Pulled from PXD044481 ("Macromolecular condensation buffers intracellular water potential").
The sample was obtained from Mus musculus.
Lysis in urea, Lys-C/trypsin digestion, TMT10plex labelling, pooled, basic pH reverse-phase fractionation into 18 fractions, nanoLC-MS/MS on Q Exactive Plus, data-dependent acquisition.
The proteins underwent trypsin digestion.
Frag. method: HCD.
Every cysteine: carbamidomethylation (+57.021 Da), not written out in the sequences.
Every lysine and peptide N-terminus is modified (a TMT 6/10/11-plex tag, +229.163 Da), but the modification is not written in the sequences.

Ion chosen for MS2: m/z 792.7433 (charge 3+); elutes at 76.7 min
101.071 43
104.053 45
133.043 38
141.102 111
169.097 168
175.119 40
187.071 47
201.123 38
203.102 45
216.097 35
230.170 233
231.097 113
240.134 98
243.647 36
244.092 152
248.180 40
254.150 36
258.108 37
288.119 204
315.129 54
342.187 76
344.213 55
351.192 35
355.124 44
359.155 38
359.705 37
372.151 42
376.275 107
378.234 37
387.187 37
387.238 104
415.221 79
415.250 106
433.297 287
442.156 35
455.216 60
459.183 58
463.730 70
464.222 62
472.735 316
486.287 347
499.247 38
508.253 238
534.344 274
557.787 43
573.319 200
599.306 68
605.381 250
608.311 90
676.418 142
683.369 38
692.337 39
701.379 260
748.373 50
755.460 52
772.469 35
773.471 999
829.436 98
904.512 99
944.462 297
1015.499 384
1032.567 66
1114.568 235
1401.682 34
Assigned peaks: y(1) +K (376.275); y(2) +G (433.297); y(3) +T (534.344); y(4) +A (605.381); y(5) +A (676.418); y(6) +P (773.471); y(6)^2+ (387.238); y(7) +M (904.512); y(9) +GA (1032.567); b(1) +N (344.213); b(2) +A (415.250); b(3) +A (486.287); b(4) +S (573.319); b(5) +Q (701.379); b(6) +Q (829.436); b(7) +D (944.462); b(8) +A (1015.499); b(9) +V (1114.568); b(12) +TEG (1401.682); y(6)-18 (755.460); y(6)-18^2+ (378.234); b(5)-18 (683.369); internal PA-28 (141.102); internal PA (169.097); internal DA (187.071); internal VT (201.123); internal TE-28 (203.102); internal SQ (216.097); internal TE (231.097); internal PAA (240.134); internal QD (244.092); internal EGA (258.108); internal TEG (288.119); internal QDA (315.129); internal TEGA (359.155); internal QQD (372.151); internal DAVT (387.187); internal SQQD (459.183); imm(Q) (101.071); imm(M) (104.053); whole tag (230.170)
Top hit: NAASQQDAVTEGAMPAATGK
Certainty: very high, 99%
Modified residues: only the fixed ones
Chemical formula: C93[13C]8H168N26[15N]2O35S
Mass error: -3.2 ppm
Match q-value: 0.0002
Source protein: Myb-binding protein 1A (Mybbp1a, Q7TPV4)
Residues: 1195-1214
Protein's organism: Mus musculus